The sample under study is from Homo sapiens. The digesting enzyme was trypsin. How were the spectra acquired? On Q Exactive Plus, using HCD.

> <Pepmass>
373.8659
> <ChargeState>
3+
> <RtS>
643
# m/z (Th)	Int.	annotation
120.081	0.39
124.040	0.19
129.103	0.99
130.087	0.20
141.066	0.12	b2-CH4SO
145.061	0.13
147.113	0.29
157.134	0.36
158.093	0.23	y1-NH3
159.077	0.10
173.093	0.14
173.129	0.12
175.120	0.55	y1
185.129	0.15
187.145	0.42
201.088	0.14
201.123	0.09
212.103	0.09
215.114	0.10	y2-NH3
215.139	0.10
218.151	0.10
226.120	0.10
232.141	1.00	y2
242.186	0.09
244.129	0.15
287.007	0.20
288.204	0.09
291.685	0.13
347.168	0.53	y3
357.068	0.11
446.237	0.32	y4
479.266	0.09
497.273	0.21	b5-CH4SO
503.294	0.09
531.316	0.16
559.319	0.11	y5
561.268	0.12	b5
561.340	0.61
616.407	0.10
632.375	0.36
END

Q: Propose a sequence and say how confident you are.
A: GM(+15.99)DKLIVDGR
Confidence: confident

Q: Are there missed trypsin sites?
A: 1, located after K4.

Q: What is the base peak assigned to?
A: m/z 232.141: y2, the last 2 residues (GR), charge 1+.